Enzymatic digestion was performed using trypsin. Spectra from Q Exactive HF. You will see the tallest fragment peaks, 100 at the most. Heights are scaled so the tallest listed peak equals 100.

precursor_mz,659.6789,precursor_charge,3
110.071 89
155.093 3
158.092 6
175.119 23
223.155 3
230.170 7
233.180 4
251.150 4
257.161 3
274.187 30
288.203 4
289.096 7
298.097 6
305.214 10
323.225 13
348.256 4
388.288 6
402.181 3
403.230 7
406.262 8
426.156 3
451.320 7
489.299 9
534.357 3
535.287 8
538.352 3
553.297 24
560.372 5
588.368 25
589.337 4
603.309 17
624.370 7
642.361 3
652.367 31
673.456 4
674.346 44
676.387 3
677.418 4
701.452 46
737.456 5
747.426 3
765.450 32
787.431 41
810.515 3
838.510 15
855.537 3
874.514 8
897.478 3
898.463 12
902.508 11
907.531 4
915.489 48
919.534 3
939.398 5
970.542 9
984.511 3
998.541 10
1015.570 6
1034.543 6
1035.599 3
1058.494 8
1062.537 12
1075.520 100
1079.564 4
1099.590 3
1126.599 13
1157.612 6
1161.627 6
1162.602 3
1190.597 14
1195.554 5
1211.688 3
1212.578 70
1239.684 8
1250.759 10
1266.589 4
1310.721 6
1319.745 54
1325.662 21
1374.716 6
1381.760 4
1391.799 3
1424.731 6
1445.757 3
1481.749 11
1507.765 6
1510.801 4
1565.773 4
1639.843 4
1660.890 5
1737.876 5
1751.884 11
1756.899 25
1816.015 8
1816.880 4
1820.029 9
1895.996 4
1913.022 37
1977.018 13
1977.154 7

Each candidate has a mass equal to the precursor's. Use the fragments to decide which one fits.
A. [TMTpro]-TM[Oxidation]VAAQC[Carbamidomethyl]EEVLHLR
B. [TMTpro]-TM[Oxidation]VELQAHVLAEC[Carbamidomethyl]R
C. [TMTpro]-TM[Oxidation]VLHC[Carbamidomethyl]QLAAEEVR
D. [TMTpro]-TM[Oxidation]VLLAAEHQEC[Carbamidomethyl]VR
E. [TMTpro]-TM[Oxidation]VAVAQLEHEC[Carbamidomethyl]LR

Candidate C. Count the b and y ions that match: 8 for A, 6 for B, 20 for C, 9 for D and 7 for E.

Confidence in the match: 99%
Assignments:
175.119: y1
274.187: y2
403.230: y3
603.309: y5
674.346: y6
787.431: y7
915.489: y8
1075.520: y9
1212.578: y10
1325.662: y11
1424.731: y12
406.262: b1
553.297: b2
652.367: b3
765.450: b4
902.508: b5
1062.537: b6
1190.597: b7
1374.716: b9
1445.757: b10
158.092: y1-NH3
257.161: y2-NH3
897.478: y8-H2O
898.463: y8-NH3
1058.494: y9-NH3
1195.554: y10-NH3
1507.765: y13-CH4SO
489.299: b2-CH4SO
535.287: b2-H2O
588.368: b3-CH4SO
701.452: b4-CH4SO
838.510: b5-CH4SO
998.541: b6-CH4SO
1126.599: b7-CH4SO
1239.684: b8-CH4SO
1310.721: b9-CH4SO
1381.760: b10-CH4SO
1510.801: b11-CH4SO
1639.843: b12-CH4SO
624.370: a3
737.456: a4
874.514: a5
1034.543: a6
1162.602: a7
1977.018: precursor
223.155: int. LH-CO
251.150: int. LH
289.096: int. C[Carbamidomethyl]Q
298.097: int. HC[Carbamidomethyl]
402.181: int. C[Carbamidomethyl]QL
426.156: int. HC[Carbamidomethyl]Q
110.071: Imm-H
305.214: intact tag